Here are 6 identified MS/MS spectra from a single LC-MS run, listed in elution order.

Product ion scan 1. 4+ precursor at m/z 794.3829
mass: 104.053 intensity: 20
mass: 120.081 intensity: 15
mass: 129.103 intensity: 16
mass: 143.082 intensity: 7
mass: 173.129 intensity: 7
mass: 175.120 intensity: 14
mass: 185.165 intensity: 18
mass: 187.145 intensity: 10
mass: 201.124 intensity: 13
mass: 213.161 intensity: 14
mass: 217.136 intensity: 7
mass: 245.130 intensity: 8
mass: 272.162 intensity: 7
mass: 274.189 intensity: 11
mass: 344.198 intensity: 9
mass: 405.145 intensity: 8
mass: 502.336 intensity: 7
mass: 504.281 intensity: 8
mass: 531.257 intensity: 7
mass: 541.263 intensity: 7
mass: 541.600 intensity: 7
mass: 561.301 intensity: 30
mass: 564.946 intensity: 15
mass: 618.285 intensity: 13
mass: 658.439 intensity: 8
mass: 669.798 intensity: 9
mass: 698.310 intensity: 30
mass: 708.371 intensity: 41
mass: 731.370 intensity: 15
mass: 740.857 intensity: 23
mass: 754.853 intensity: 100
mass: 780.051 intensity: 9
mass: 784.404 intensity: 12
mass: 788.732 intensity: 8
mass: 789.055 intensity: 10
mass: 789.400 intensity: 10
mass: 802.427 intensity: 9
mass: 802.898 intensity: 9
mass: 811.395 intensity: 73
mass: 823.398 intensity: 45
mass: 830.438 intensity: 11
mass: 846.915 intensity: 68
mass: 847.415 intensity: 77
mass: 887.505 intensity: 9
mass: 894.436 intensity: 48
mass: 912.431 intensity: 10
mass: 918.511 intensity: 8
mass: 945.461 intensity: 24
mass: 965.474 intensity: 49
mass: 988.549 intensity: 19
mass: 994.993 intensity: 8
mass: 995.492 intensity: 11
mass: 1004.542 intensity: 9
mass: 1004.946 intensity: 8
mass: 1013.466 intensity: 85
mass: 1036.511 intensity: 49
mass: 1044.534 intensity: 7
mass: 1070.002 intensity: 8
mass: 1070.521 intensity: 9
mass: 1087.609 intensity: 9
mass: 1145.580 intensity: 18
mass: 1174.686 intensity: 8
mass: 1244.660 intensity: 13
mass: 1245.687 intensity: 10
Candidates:
  RVVEGQDMHGNDGIIAMSDIAAADFGTEVR	very strong
Mods: none
Mass error: +4.9 ppm
Bonds covered: 17 of 29
Annotation: 175.120 -> y1, 274.189 -> y2, 504.281 -> y4, 561.301 -> y5, 708.371 -> y6, 823.398 -> y7, 894.436 -> y8, 965.474 -> y9, 1036.511 -> y10, 784.404 -> b7, 669.798 -> b12++, 698.310 -> b13++, 754.853 -> b14++, 811.395 -> b15++, 541.263 -> b15+++, 846.915 -> b16++, 564.946 -> b16+++, 912.431 -> b17++, 1013.466 -> b19++, 1070.002 -> b20++, 1004.946 -> b19-NH3++, 143.082 -> internal-AA, 405.145 -> internal-AMSD, 104.053 -> immonium M, 120.081 -> immonium F, 541.600 -> b15+++ 13C, 847.415 -> b16++ 13C

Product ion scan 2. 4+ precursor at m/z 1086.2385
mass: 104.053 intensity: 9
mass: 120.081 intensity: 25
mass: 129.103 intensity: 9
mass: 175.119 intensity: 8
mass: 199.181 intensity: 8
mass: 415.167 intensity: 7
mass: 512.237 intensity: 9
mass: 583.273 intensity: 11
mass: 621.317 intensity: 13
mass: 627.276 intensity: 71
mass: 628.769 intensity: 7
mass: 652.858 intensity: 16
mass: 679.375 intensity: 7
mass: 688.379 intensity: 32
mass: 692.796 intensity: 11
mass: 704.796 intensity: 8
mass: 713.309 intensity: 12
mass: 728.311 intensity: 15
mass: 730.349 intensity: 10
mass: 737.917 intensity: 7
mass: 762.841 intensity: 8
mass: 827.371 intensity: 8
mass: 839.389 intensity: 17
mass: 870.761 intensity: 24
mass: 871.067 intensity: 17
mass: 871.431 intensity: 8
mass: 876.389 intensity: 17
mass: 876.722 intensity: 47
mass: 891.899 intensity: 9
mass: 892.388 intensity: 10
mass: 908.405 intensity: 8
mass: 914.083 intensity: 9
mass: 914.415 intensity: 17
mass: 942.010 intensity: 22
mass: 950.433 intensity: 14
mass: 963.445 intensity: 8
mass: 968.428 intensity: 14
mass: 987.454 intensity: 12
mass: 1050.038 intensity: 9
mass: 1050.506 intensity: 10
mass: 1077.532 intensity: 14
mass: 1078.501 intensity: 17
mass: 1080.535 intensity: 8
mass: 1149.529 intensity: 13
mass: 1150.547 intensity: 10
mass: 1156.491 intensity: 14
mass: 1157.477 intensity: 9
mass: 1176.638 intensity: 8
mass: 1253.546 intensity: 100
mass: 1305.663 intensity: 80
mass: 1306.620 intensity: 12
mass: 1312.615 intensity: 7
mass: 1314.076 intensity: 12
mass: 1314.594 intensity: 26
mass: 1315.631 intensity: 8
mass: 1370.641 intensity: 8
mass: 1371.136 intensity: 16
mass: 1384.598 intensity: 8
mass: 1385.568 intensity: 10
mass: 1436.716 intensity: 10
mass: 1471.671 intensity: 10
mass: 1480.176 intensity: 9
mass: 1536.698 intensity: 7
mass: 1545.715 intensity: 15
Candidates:
  QGHLDDREVDMEVEESTKGPQMDIFAMPGMESMGNQFR	strong
Mods: none
Mass error: +7.9 ppm
Bonds covered: 17 of 37
Annotation: 175.119 -> y1, 621.317 -> y5, 839.389 -> y7, 968.428 -> y8, 1156.491 -> y10, 1253.546 -> y11, 627.276 -> y11++, 1384.598 -> y12, 692.796 -> y12++, 728.311 -> y13++, 1050.506 -> b9, 583.273 -> b10++, 713.309 -> b12++, 762.841 -> b13++, 827.371 -> b14++, 891.899 -> b15++, 1078.501 -> b19++, 1314.076 -> b23++, 876.389 -> b23+++, 1370.641 -> b24++, 914.083 -> b24+++, 950.433 -> y8-H2O, 704.796 -> b12-NH3++, 1536.698 -> b27-NH3++, 415.167 -> internal-PGME, 104.053 -> immonium M, 120.081 -> immonium F, 876.722 -> b23+++ 13C, 914.415 -> b24+++ 13C, 1371.136 -> b24++ 13C

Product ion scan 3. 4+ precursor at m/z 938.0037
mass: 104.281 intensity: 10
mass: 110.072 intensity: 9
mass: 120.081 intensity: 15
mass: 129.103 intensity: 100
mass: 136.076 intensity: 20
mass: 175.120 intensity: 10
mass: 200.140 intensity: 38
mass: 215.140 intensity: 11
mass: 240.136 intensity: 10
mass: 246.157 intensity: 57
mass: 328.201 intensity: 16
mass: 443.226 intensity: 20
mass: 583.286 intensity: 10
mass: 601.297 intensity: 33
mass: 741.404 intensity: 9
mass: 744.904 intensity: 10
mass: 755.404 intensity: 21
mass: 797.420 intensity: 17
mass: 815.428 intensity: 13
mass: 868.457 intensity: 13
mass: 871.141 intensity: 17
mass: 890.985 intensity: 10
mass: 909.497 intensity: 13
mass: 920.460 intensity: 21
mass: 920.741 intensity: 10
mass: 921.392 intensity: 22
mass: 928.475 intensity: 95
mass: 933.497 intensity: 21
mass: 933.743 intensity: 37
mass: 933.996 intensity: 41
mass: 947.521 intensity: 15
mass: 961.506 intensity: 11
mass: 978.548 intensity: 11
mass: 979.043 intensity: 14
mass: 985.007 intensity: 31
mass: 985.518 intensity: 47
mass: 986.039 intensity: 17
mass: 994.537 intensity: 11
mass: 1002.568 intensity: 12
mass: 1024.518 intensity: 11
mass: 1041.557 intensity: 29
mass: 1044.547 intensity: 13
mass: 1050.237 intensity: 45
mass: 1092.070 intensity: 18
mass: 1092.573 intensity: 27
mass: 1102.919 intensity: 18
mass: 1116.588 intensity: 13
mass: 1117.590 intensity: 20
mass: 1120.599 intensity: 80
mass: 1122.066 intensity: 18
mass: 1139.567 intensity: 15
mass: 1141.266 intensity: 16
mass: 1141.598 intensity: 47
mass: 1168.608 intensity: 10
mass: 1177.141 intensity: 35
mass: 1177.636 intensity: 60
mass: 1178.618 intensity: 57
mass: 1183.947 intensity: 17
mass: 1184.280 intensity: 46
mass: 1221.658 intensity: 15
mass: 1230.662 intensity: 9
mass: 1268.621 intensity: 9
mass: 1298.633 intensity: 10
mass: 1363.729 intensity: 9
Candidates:
  AKQDGTPVAGVDEKLGTIIPEGIMLRDEAGNLVDAR	strong
Mods: none
Mass error: +10.4 ppm
Bonds covered: 17 of 35
Annotation: 175.120 -> y1, 246.157 -> y2, 815.428 -> y8, 928.475 -> y17++, 985.007 -> y18++, 1041.557 -> y19++, 1092.070 -> y20++, 1120.599 -> y21++, 1177.141 -> y22++, 1050.237 -> y30+++, 1102.919 -> y32+++, 1141.266 -> y33+++, 1183.947 -> y34+++, 200.140 -> b2, 328.201 -> b3, 443.226 -> b4, 601.297 -> b6, 797.420 -> b8, 868.457 -> b9, 1139.567 -> b12, 1268.621 -> b13, 755.404 -> b15++, 890.985 -> b18++, 947.521 -> b19++, 1168.608 -> b34+++, 583.286 -> b6-H2O, 933.497 -> p-H2O++++, 933.743 -> p-NH3++++, 215.140 -> internal-TI, 933.996 -> p-NH3++++ 13C, 1092.573 -> y20++ 13C, 1141.598 -> y33+++ 13C, 1177.636 -> y22++ 13C, 1184.280 -> y34+++ 13C

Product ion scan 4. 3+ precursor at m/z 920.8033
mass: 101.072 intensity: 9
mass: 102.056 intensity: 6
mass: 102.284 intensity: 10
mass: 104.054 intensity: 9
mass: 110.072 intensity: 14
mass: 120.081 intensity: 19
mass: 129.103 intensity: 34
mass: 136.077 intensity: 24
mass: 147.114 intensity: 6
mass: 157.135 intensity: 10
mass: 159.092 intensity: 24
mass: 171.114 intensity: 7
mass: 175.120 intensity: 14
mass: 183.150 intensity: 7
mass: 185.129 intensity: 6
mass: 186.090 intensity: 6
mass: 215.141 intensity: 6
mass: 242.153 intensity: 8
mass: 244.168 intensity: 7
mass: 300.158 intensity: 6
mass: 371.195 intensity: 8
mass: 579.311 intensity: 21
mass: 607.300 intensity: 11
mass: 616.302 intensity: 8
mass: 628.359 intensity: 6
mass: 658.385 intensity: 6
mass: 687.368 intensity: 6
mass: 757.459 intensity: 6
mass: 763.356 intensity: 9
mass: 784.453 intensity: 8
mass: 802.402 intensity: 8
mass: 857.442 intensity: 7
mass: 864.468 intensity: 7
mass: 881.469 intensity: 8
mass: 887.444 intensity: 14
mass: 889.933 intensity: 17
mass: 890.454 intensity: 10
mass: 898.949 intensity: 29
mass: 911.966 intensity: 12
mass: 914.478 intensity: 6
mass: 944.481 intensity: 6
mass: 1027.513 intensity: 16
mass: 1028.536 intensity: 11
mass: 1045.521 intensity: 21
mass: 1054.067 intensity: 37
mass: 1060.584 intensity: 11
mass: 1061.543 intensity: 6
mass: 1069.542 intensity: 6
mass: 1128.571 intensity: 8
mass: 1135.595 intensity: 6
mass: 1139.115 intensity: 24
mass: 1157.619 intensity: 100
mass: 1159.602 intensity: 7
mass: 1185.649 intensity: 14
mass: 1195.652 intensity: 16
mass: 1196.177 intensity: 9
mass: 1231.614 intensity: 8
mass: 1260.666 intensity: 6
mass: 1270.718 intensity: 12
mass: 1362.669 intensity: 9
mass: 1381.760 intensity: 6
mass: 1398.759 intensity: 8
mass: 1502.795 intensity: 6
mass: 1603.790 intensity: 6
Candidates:
  MQRGEATIGTWMQLPSTDVAEILGR	strong
Mods: none
Mass error: +5.3 ppm
Bonds covered: 10 of 24
Annotation: 175.120 -> y1, 658.385 -> y6, 757.459 -> y7, 1060.584 -> y10, 1157.619 -> y11, 579.311 -> y11++, 1270.718 -> y12, 1398.759 -> y13, 887.444 -> b8, 1045.521 -> b10, 616.302 -> b11++, 1603.790 -> b14, 802.402 -> b14++, 1135.595 -> y21-H2O++, 1027.513 -> b10-H2O, 607.300 -> b11-H2O++, 300.158 -> internal-VAE, 101.072 -> immonium Q, 102.056 -> immonium E, 104.054 -> immonium M, 159.092 -> immonium W

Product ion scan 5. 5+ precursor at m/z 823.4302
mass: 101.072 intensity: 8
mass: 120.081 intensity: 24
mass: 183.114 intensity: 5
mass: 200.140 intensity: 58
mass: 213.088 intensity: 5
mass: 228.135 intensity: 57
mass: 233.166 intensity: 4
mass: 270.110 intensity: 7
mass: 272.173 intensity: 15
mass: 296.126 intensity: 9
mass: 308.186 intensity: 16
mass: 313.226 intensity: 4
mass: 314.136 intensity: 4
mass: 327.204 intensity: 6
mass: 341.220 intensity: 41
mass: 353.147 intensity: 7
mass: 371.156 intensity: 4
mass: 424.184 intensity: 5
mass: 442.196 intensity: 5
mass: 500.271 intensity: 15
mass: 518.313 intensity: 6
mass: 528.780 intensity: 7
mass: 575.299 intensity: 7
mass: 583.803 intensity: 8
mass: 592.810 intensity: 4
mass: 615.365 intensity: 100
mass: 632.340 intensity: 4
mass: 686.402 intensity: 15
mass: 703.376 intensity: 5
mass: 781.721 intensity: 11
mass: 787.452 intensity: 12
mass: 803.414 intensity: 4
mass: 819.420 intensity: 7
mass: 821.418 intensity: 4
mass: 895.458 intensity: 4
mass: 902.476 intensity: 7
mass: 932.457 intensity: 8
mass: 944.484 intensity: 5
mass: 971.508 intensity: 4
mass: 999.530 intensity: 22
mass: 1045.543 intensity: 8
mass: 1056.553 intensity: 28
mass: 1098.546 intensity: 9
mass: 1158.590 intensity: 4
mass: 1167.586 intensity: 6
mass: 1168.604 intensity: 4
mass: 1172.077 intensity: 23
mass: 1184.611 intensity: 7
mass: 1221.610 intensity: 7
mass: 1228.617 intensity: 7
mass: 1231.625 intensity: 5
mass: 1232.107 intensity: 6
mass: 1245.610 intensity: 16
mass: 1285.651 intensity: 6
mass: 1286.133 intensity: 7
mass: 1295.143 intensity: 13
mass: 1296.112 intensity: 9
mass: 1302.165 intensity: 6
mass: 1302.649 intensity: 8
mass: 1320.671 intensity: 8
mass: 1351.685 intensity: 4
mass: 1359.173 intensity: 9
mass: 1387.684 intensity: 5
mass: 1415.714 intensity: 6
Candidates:
  NLIFGANYLQSHILHFYHLSAQDFVQGPDTAPFVPR	strong
Mods: none
Mass error: +10.9 ppm
Bonds covered: 12 of 35
Annotation: 272.173 -> y2, 518.313 -> y4, 615.365 -> y5, 308.186 -> y5++, 686.402 -> y6, 787.452 -> y7, 902.476 -> y8, 999.530 -> y9, 500.271 -> y9++, 1056.553 -> y10, 528.780 -> y10++, 1184.611 -> y11, 592.810 -> y11++, 228.135 -> b2, 341.220 -> b3, 1415.714 -> b24++, 1167.586 -> y11-NH3, 583.803 -> y11-H2O++, 200.140 -> a2, 313.226 -> a3, 213.088 -> internal-PD, 270.110 -> internal-GPD, 296.126 -> internal-PDT-H2O, 314.136 -> internal-PDT, 371.156 -> internal-GPDT, 101.072 -> immonium Q, 120.081 -> immonium F
Likely interfering peptide: LNVFGALEDLPMATR, charge 2, m/z 823.94; its peaks: 327.204 -> b3, 575.299 -> y5, 803.414 -> y7, 932.457 -> y8, 1045.543 -> y9, 1320.671 -> y12

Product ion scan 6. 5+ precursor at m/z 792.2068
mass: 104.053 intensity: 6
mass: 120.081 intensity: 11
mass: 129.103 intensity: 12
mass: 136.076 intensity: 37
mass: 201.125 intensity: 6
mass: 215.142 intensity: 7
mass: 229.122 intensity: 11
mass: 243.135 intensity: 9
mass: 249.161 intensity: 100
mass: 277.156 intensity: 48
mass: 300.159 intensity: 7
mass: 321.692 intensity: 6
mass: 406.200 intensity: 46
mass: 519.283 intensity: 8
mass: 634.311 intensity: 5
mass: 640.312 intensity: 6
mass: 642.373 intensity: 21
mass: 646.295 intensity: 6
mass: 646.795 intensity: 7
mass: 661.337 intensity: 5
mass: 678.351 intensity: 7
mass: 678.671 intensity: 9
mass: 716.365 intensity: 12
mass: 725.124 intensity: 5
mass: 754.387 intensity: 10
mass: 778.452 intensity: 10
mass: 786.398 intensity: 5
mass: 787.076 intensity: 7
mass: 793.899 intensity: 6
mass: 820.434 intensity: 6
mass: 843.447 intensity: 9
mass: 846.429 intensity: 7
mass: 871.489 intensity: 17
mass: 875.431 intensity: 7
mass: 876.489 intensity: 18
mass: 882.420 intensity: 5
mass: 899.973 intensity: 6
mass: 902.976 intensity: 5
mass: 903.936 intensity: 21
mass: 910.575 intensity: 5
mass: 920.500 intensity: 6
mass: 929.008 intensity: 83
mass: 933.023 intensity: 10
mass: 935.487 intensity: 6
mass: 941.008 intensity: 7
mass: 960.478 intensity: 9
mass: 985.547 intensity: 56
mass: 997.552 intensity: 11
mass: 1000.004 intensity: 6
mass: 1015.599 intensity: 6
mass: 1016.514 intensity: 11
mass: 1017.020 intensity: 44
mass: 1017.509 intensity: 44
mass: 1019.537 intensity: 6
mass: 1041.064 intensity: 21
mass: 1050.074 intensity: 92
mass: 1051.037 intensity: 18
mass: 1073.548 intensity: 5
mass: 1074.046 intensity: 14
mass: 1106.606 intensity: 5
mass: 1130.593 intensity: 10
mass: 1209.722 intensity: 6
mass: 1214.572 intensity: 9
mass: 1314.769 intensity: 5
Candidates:
  TIHMVGIGGSGMSGIAEVLLNLGYAVHGSDMSDSAVVRR	strong
Mods: none
Mass error: +6.8 ppm
Bonds covered: 10 of 38
Annotation: 640.312 -> y12++, 793.899 -> y15++, 875.431 -> y16++, 903.936 -> y17++, 960.478 -> y18++, 1017.509 -> y19++, 678.671 -> y19+++, 1074.046 -> y20++, 716.365 -> y20+++, 1130.593 -> y21++, 787.076 -> y22+++, 215.142 -> b2, 1019.537 -> b21++, 871.489 -> y8-H2O, 935.487 -> b10-H2O, 634.311 -> b14-H2O++, 300.159 -> internal-AEV, 104.053 -> immonium M, 136.076 -> immonium Y

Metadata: Organisms in this study: Nitratidesulfovibrio vulgaris str. Hildenborough and Methanococcus maripaludis S2. Experimental condition: material: whole cells; medium: CCMA medium, anaerobic, 37 °C; time: stationary phase. The protein sample was treated with trypsin for digestion. Instrument used: Orbitrap Exploris 480. Fragmentation used: HCD.